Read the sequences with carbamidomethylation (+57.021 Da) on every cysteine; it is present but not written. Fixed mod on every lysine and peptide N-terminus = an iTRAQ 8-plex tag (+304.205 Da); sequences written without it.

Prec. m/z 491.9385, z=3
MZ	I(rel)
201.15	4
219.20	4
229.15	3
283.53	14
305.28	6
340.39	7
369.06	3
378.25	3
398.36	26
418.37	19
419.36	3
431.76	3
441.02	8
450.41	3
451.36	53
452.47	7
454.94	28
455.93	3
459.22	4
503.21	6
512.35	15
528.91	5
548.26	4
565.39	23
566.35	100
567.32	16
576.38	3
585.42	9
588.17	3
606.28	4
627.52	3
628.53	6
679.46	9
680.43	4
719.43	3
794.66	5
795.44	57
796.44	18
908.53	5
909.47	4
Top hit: LM(ox)DDLDK
Estimated probability: 0.85
Other candidates: LM(ox)DDIDK [0.10]
These differ only by I and L, which have the same mass.
Mods: oxidation on M2
Elemental formula: C49[13C]14H108N14[15N]2O21S
Calculated monoisotopic mass: 1472.8006 Da
Matched intensity: 76%
Bonds covered: 6 of 6
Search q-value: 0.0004
Marked peaks (top candidate):
y1 451.36
y2 566.35
y3 679.46
y3++ 340.39
y6++ 528.91
b1 418.37
b2 565.39
b3 680.43
b4 795.44
b5 908.53
b5++ 454.94
b6++ 512.35
y2++ or b2++ 283.53
b1 isotope 419.36
y1 isotope 452.47
y2 isotope 567.32
b4 isotope 796.44

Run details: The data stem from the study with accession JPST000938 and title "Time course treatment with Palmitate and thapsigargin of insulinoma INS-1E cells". Organism of origin: Rattus rattus. Conditions of this sample: material: INS-1E insulinoma cells; strain: INS-1E. Proteolysis was carried out with trypsin. Instrument = LTQ Orbitrap Velos; fragmentation = CID. Fragment m/z values are accurate only to about 0.5.